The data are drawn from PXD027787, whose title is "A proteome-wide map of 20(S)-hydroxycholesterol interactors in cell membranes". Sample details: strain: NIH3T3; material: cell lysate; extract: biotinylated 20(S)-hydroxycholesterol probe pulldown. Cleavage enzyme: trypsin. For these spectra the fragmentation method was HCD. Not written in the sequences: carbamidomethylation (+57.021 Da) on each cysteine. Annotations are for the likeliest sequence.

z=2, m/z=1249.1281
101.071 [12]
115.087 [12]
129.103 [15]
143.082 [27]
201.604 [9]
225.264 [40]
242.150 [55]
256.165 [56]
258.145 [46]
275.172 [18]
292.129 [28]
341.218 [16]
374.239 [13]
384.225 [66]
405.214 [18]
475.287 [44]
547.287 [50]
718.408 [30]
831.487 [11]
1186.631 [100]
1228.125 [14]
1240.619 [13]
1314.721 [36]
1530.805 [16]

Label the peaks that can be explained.
275.17 (y2 +QK) | 374.24 (y3 +V) | 475.29 (y4 +T) | 718.41 (y7 +GSV) | 831.49 (y8 +L) | 1186.63 (y11 +PEE) | 1314.72 (y12 +K) | 1530.81 (y14 +SE) | 143.08 (b1 +(carb)-V) | 256.17 (b2 +L) | 384.23 (b3 +Q) | 547.29 (b4 +Y) | 129.10 (y1-H2O) | 258.15 (y2-NH3) | 115.09 (a1) | 1240.62 (prec-NH3++) | 242.15 (int. LQ) | 292.13 (int. QY) | 405.21 (int. LQY) | 101.07 (immonium Q)

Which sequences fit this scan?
{"(carb)-VLQYYQESEKPEELGSVTVQK": "85%", "something else": "15%"}

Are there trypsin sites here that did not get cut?
None.